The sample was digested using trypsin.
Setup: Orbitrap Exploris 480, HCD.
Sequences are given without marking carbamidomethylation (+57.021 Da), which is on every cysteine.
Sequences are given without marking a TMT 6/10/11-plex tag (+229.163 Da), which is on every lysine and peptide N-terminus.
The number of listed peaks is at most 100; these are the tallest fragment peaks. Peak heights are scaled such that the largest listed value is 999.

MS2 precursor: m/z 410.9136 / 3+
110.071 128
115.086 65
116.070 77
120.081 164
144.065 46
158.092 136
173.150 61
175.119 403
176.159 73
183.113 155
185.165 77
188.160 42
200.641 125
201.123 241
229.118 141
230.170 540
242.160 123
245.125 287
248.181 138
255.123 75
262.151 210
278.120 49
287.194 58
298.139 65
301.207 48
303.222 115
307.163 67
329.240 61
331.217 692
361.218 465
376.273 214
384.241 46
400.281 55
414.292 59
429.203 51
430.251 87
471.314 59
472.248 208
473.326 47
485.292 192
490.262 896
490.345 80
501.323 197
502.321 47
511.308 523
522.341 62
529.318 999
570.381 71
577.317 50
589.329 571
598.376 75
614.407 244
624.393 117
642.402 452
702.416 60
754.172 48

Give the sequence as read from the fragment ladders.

From precursor m/z 410.9136 and charge 3+, the neutral mass comes to 1229.719 Da.

y series, reading in from the C-terminus, initial value water plus a proton (19.018):
y1 175.119: +156.101 = R
y2 262.151: +87.032 = S
y3 361.218: +99.067 = V
y4 490.262: +129.044 = E
y5 589.329: +99.067 = V
y6 702.416: +113.087 = L/I
Delta (MH+ - last y): 528.31 = a gap consistent with L/I + W, after taking off the terminal +229.16

b series (read from the N-terminus; start 1.007, a proton):
b1 331.217: +330.210 = T with the terminal +229.16
b3 529.318: +198.101 = a gap consistent with P + T
b4 642.402: +113.084 = L/I

The steps fix T(198.101 Da)LVEVSR, where a mass stands for residues that they leave open. L stands for leucine or isoleucine, which have the same mass.

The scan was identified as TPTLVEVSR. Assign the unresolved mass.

198.101 = PT (calculated 198.100)
The whole peptide comes to 1229.718 Da, against 1229.719 measured.

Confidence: 0.99
Ions assigned:
- y1 +R, 175.119
- y2 +S, 262.151
- y3 +V, 361.218
- y4 +E, 490.262
- y5 +V, 589.329
- y6 +L, 702.416
- b1 +T, 331.217
- b3 +PT, 529.318
- b4 +L, 642.402
- y1-NH3, 158.092
- y2-NH3, 245.125
- y4-H2O, 472.248
- b3-H2O, 511.308
- b4-H2O, 624.393
- a1, 303.222
- a2, 400.281
- a3, 501.323
- a4, 614.407
- VE-CO internal, 201.123
- VE internal, 229.118
- tag ion, 230.170